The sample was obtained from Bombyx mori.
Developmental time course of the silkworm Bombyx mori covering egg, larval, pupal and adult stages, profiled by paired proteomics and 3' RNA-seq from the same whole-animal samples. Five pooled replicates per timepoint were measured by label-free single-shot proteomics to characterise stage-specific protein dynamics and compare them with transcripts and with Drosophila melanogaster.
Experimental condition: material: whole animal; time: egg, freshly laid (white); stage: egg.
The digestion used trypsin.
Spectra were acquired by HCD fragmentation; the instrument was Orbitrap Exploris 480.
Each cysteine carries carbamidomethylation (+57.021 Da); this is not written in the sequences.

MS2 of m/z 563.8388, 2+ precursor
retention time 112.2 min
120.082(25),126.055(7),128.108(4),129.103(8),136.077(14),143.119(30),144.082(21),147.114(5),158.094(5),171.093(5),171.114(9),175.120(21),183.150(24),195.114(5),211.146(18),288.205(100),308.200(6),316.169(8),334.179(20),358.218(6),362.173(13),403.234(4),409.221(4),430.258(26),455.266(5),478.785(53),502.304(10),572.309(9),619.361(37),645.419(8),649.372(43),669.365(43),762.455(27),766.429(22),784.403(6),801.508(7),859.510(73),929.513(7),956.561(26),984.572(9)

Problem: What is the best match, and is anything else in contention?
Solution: {"GIPPLFVDLR": 0.99}

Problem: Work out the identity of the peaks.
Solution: 120.082 -> Imm-F | 143.119 -> a2 | 158.094 -> y1-NH3 | 171.114 -> b2 | 175.120 -> y1 | 183.150 -> internal IP-CO | 195.114 -> internal PP | 211.146 -> internal IP | 288.205 -> y2 | 308.200 -> internal IPP | 358.218 -> internal PLF | 362.173 -> internal FVD | 403.234 -> y3 | 430.258 -> y7²⁺ | 455.266 -> internal PPLF | 478.785 -> y8²⁺ | 502.304 -> y4 | 572.309 -> internal PLFVD | 649.372 -> y5 | 669.365 -> internal PPLFVD | 762.455 -> y6 | 859.510 -> y7 | 956.561 -> y8

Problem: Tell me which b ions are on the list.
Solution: b2.

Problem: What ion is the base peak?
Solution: At m/z 288.205 the ion is y2, which denotes the last 2 residues (LR), charge 1+.

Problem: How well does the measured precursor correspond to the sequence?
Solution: From the calculated m/z, 563.8346, an error of +7.5 ppm follows.

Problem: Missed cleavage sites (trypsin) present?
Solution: None were missed.